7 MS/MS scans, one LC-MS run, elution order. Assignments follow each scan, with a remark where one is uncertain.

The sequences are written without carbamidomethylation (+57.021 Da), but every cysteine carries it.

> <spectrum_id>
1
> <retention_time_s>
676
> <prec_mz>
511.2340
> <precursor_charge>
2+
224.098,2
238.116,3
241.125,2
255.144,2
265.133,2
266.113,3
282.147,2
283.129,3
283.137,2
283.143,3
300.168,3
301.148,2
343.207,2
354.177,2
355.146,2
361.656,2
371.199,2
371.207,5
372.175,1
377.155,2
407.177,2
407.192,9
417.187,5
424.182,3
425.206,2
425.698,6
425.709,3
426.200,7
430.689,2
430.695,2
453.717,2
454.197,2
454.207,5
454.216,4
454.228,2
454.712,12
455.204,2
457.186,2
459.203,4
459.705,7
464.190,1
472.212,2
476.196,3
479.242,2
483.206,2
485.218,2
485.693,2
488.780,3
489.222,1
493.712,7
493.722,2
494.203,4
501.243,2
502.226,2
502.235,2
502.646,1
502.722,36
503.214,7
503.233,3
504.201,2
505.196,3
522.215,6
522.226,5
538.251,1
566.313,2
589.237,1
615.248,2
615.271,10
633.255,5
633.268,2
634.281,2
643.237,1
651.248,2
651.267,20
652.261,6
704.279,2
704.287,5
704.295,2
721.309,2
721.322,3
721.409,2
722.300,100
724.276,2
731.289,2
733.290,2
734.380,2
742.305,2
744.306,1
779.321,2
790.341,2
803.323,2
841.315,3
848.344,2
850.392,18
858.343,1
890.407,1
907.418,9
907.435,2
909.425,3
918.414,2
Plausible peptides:
#1 NGKAEDN[-17.0265]YK - 75%
Peaks accounted for: y6+ (722.300), prec-NH3++ (502.722), y5+ (651.267), y7+ (850.392), b6+ (615.271), y3+ (407.192), y8+ (907.418), y4+ (522.215), y7++ (425.698), y5-H2O+ (633.255), b4+ (371.207), y7-NH3++ (417.187), y6-H2O+ (704.287), y8++ (454.216), b3+ (300.168), y4-NH3+ (505.196), y4-H2O+ (504.201), b4-NH3+ (354.177), a4+ (343.207), prec-H2O++ (502.226), y6++ (361.656), b3-NH3+ (283.137), b8-NH3+ (858.343)

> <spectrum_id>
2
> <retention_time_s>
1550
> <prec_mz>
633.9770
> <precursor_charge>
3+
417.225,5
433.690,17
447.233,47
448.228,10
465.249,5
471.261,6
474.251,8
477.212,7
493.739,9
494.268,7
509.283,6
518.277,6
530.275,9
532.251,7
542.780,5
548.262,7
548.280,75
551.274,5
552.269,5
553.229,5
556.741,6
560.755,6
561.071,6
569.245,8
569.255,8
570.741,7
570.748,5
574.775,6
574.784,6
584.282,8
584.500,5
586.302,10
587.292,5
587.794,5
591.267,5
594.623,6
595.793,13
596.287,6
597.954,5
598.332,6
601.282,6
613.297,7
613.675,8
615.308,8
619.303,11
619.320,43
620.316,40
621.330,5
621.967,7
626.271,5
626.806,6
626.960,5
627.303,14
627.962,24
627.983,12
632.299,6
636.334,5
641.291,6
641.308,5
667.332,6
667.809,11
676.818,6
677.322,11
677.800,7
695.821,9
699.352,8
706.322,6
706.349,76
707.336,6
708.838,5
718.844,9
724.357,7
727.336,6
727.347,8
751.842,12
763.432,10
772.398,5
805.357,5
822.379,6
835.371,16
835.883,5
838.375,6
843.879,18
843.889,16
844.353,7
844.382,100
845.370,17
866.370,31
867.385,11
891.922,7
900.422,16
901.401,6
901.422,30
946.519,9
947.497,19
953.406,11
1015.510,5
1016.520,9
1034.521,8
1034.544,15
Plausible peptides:
#1 VLGQ[+0.9840]LHGGPSSCSATGTNR - 50%
#2 VLGQLHGGPSSCSATGTNR at M+1 - 35%
The extra dalton could be deamidation or an isotope peak.
Peaks accounted for (first sequence): y17++ (844.382), y7+ (706.349), y5+ (548.280), y4+ (447.233), y6+ (619.320), y8+ (866.370), prec-H2O+++ (627.962), b10+ (947.497), y8++ (433.690), y17-H2O++ (835.371), b14-H2O++ (667.809), y9+ (953.406), y5-H2O+ (530.275), b11-H2O+ (1016.520), b10++ (474.251), b11+ (1034.521), y11++ (569.255), y9++ (477.212), y18-H2O++ (891.922), b15++ (727.336), b13++ (641.291), b13-H2O++ (632.299), b14++ (676.818), b10-H2O++ (465.249), y13++ (626.271)

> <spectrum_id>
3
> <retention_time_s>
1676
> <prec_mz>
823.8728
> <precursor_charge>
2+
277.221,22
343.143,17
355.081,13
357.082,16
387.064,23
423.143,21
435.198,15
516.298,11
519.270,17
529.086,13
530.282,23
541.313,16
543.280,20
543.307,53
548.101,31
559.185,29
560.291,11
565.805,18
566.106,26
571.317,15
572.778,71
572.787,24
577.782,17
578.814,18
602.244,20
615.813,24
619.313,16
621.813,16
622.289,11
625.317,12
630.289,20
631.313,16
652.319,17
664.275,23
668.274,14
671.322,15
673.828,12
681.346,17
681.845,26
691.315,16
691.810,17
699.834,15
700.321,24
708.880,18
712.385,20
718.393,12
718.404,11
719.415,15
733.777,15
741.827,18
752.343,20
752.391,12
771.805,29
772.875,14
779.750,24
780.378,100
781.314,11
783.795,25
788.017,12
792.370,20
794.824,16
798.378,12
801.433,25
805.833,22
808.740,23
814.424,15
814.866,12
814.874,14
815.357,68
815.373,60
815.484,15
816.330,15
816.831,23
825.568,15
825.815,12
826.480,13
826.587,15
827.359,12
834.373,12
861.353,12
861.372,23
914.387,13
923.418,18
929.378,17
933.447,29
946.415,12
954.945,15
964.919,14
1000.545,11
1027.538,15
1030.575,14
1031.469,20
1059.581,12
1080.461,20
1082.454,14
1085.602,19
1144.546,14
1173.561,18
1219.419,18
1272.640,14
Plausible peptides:
#1 CNIDVVCPEGDGRR - 45%
Peaks accounted for: y10++ (572.778), prec-NH3++ (815.357), y11++ (630.289), y8-NH3+ (929.378), y6-H2O+ (671.322), y10+ (1144.546), b7+ (861.353), y8+ (946.415), prec-H2O++ (814.866), y5+ (560.291)

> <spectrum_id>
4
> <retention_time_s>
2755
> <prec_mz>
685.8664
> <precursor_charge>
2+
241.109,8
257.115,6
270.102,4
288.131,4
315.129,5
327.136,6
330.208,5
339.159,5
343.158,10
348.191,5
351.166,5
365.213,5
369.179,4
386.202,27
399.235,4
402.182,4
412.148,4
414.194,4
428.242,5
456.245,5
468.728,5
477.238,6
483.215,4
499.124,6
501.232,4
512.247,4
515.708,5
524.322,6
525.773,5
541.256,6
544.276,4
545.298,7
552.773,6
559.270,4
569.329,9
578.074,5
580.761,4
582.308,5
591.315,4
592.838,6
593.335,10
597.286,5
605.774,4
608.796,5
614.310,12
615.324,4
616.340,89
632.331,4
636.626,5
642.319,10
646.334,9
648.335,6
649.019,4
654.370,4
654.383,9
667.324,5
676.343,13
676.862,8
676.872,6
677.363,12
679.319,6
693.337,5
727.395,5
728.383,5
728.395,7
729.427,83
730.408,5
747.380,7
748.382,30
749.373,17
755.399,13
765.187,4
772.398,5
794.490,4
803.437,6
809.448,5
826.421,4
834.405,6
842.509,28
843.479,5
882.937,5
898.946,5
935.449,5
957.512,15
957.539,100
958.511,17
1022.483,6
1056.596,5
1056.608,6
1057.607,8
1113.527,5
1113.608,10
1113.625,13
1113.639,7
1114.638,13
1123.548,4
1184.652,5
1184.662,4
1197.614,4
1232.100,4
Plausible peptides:
#1 NDIAN[+0.9840]ILNQINK - 40%
Peaks accounted for: y8+ (957.539), y5+ (616.340), y6+ (729.427), y7+ (842.509), a4+ (386.202), b7+ (755.399), a6+ (614.310), prec-NH3++ (677.363), b6+ (642.319), b3+ (343.158), prec-H2O++ (676.862), a7+ (727.395), y6++ (365.213), int(N[+0.9840]ILN) (456.245), b4+ (414.194)

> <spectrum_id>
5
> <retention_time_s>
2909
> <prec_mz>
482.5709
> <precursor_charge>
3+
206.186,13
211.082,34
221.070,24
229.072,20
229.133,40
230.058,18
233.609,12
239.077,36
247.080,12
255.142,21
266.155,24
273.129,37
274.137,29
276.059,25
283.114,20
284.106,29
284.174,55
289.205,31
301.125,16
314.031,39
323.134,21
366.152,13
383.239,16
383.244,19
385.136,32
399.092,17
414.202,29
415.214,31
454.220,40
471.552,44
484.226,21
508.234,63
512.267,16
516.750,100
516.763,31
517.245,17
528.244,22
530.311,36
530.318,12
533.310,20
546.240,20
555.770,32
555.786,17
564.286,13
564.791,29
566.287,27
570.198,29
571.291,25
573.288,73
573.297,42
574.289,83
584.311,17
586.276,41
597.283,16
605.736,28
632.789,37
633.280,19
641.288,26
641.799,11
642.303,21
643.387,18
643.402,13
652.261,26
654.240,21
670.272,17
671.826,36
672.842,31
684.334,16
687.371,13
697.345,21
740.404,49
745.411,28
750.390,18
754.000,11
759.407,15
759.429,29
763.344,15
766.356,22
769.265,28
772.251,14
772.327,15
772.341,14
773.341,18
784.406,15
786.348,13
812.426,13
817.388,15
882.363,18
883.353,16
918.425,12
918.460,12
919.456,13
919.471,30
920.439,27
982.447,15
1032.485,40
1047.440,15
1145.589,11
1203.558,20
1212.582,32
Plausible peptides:
#1 NWLNCDLFVHK - 99%
Modified residues: only the fixed ones
Peaks accounted for: y8++ (516.750), y9++ (573.288), y8-NH3++ (508.234), y2+ (284.174), y6-H2O+ (740.404), y8+ (1032.485), y4+ (530.311), b2-NH3+ (284.106), b10-H2O++ (641.288), b2-H2O+ (283.114), y5+ (643.387), b5-H2O+ (670.272), b2+ (301.125), y3+ (383.239), y9-H2O++ (564.286), y7+ 13C (919.456), y7+ (918.460), b10-NH3++ (641.799), y9+ (1145.589)

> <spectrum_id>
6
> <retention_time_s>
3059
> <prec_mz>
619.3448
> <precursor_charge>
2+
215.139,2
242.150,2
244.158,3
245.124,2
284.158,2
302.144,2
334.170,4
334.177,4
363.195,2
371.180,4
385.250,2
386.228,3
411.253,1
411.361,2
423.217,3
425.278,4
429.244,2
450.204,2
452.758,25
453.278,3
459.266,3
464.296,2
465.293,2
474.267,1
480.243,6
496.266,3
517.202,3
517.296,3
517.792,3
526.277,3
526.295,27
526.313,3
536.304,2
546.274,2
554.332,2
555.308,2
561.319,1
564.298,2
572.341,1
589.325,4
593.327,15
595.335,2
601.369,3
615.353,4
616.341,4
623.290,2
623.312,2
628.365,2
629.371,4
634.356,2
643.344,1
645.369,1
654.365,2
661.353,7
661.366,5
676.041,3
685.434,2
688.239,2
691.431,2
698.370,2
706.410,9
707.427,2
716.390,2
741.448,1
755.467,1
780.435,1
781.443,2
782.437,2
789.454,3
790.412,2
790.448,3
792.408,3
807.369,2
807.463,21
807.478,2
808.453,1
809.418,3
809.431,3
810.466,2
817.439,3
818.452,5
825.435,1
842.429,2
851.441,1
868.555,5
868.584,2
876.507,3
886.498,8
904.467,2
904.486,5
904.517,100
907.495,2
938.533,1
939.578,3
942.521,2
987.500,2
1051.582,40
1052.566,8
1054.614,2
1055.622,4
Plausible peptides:
#1 SVFPTLIGYP[+15.9949]K - 75%
Peaks accounted for: y8+ (904.517), y9+ (1051.582), y9++ (526.295), y8++ (452.758), y7+ (807.463), y5+ (593.327), y6+ (706.410), y8-H2O+ (886.498), y4+ (480.243), int(PTLI) (425.278), b3+ (334.177), y7-NH3+ (790.448), y9-H2O++ (517.296), y3+ (423.217), y7-H2O+ (789.454), y2-H2O+ (242.150), int(TL) (215.139), b6+ (645.369)

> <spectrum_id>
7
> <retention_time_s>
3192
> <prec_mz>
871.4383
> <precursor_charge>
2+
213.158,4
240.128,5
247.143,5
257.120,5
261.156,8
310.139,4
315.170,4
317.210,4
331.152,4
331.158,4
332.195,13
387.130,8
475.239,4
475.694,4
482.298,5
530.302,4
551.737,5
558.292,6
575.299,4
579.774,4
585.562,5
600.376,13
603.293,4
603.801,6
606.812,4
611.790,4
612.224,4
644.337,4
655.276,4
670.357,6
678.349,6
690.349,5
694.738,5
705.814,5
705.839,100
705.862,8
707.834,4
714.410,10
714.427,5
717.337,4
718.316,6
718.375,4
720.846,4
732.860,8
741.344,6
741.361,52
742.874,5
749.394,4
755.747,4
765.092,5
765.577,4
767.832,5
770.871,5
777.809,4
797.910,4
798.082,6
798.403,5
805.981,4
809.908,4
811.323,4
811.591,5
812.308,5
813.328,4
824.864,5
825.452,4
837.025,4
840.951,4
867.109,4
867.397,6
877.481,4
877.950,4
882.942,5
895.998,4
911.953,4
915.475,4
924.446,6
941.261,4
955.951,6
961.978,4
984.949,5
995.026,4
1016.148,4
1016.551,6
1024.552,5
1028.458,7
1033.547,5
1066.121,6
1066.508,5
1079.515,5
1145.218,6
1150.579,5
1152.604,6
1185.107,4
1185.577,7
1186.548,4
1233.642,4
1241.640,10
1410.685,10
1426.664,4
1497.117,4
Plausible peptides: unknown

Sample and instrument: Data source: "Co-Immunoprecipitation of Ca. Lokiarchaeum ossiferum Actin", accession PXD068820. Sample origin: Candidatus Lokiarchaeum ossiferum. Protease used: trypsin. Source instrument: timsTOF HT.